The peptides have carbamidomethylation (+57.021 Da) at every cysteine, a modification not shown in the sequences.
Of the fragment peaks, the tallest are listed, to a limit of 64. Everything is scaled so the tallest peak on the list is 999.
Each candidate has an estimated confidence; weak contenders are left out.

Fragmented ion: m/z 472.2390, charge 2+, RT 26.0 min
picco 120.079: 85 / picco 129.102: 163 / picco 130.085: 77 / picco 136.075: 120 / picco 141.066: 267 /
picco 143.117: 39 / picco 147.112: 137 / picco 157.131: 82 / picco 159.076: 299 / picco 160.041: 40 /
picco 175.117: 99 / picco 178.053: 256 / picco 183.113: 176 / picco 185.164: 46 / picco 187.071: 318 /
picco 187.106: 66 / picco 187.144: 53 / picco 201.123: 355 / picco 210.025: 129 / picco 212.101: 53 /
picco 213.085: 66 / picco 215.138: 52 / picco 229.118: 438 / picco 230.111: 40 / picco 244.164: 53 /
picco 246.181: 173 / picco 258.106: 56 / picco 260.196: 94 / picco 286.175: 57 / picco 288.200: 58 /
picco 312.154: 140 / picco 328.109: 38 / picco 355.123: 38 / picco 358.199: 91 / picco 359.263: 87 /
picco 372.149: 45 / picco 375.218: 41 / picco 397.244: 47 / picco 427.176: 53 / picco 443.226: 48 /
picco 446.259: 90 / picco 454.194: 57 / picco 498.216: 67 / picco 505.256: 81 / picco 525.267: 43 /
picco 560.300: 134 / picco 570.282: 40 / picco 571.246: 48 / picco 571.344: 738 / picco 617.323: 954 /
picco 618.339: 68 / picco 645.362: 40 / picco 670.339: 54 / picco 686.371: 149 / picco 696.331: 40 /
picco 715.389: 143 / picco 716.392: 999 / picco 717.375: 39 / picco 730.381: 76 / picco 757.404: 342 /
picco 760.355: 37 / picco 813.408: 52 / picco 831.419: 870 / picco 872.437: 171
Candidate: [Gln->pyro-Glu]-QTDVAAEVK, probable, 90%
Modifications: cyclisation to pyroglutamate on the N-terminus
Molecular formula: C40H66N10O16
Error: -2.5 ppm
Explained intensity: 10%
Bonds covered: 7 of 8
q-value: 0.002
Protein match: Zinc finger protein 217 (ZNF217, O75362)
Location: 526-534
Organism: Homo sapiens
Annotated peaks: 246.181 = y2; 129.102 = y1-H2O; 147.112 = y1; 358.199 = y3-NH3; 446.259 = y4; 130.085 = y1-NH3; 498.216 = b5; 213.085 = b2; 427.176 = b4; 375.218 = y3; 328.109 = b3

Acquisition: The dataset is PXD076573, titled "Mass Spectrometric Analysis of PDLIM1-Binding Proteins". In terms of species, the sample is from Homo sapiens. Cells were lysed in IP buffer with protease inhibitors, immunoprecipitated overnight with antibody or control IgG, and captured on protein A/G magnetic beads. Eluates were separated by SDS-PAGE and analysed by LC-MS/MS on an Orbitrap. Experimental condition: strain: HTR8/SVneo; material: cell lysate; extract: immunoprecipitation (protein A/G beads), SDS-PAGE. Protease: trypsin. The mass spectrometer used was LTQ Orbitrap Elite, with HCD as the fragmentation method.